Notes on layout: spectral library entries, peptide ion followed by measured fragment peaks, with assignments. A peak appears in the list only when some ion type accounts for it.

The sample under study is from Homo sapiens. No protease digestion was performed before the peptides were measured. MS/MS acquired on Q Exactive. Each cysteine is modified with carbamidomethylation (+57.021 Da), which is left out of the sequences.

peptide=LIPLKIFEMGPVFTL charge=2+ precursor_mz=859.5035
1491.825(1000) y13+
199.180(978) a2+
120.081(873) imm F
233.148(573) y2+
227.175(342) b2+
339.238(316) internal PLK
728.433(220) internal PLKIFE
380.217(212) y3+
1473.817(181) y13-H2O+
599.393(143) internal PLKIF
362.208(123) y3-H2O+
1142.659(123) b10+
452.322(121) internal IPLK
1338.792(117) b12+
254.149(95) internal GPV
215.138(95) y2-H2O+
576.335(87) y5+
132.102(83) y1+
678.490(77) b6+
764.401(72) y7+
893.449(66) y8+
615.345(60) y6-H2O+
1135.571(59) y10-H2O+
385.187(58) internal MGPV
Match probability: 0.99

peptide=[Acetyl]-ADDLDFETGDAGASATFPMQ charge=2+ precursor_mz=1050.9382
375.169(1000) y3+
572.220(347) b5+
457.193(316) b4+
344.109(290) b3+
147.077(253) y1+
229.100(206) internal PM
522.239(192) y4+
459.172(161) internal DDLD
719.287(157) b6+
278.117(142) y2+
201.106(135) internal PM-CO
429.198(119) a4+
848.328(106) b7+
231.061(77) internal DD
949.380(73) b8+
344.146(68) internal DDL
130.050(57) y1-NH3+
120.081(52) imm F
988.390(35) b9-H2O+
931.366(34) b8-H2O+
554.210(34) b5-H2O+
277.118(31) internal FE
1192.456(30) b11+
691.293(29) a6+
1103.406(29) b10-H2O+
316.114(25) a3+
909.413(21) y9+
781.351(19) y7+
357.158(18) y3-H2O+
378.167(18) internal FET
Match probability: 0.99

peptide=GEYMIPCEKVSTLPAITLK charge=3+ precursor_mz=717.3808
1556.857(1000) y14+
136.076(422) imm Y
129.102(267) y1-H2O+
1669.959(237) y15+
350.134(226) b3+
642.419(190) y6+
1964.060(111) y17+
187.071(105) b2+
295.111(103) internal YM
159.076(96) a2+
1800.995(86) y16+
943.584(72) y9+
515.228(71) internal PCEK
481.175(67) b4+
102.055(66) imm E
267.116(59) internal YM-CO
387.132(55) internal PCE
258.090(52) internal PC
361.244(51) y3+
614.296(51) internal PCEKV
1459.824(49) y13+
1042.653(36) y10+
104.053(35) imm M
147.113(30) y1+
183.149(27) internal IP-CO
594.255(26) b5+
169.097(24) internal PA
260.196(24) y2+
856.557(23) y8+
215.139(22) internal TL
133.043(22) imm C(cam)
197.128(21) internal TL-H2O
187.144(21) internal TL-CO
566.262(21) a5+
211.144(20) internal IP
755.502(19) y7+
Match probability: 0.99